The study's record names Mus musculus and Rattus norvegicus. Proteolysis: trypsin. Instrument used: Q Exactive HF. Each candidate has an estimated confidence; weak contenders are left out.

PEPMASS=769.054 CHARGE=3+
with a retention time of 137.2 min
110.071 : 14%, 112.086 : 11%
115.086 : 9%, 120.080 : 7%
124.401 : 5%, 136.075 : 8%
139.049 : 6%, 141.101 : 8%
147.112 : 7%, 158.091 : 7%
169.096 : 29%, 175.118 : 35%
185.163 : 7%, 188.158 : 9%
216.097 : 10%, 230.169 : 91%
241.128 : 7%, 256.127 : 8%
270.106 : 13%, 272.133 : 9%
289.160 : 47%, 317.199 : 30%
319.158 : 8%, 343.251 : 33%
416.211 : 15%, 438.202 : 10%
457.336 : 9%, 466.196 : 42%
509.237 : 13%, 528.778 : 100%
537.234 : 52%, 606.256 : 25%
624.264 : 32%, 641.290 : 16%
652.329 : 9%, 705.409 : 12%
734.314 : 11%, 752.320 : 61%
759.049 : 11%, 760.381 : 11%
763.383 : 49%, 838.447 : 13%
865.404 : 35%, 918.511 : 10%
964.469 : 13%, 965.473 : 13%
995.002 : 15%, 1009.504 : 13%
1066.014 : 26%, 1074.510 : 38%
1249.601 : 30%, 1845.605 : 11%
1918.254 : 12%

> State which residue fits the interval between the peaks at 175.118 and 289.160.
The gap amounts to 114.042; the matching residue is asparagine (N) at residue mass 114.043.

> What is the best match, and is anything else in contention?
[TMT6plex]-SC[Methylthio]ASQLVLGDNSPALRENR, 0.99

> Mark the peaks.
175.118 y_1, 289.160 y_2, 528.778 y_9(2+), 317.199 b_1, 466.196 b_2, 537.234 b_3, 624.264 b_4, 752.320 b_5, 865.404 b_6, 964.469 b_7, 1249.601 b_10, 1066.014 b_18(2+), 158.091 y_1-NH3, 272.133 y_2-NH3, 838.447 y_7-NH3, 606.256 b_4-H2O, 734.314 b_5-H2O, 438.202 a_2, 509.237 a_3, 763.383 precursor-NH3(3+), 141.101 internal-PA-CO, 169.096 internal-PA, 216.097 internal-SQ, 256.127 internal-SPA, 112.086 R-NH3 immonium, 230.169 tag ion, 965.473 b_7 isotope

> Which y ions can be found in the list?
y1, y2 and y9.

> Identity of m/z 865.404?
Assignment for m/z 865.404: b_6, i.e. the first 6 residues (SCASQL), charge 1+.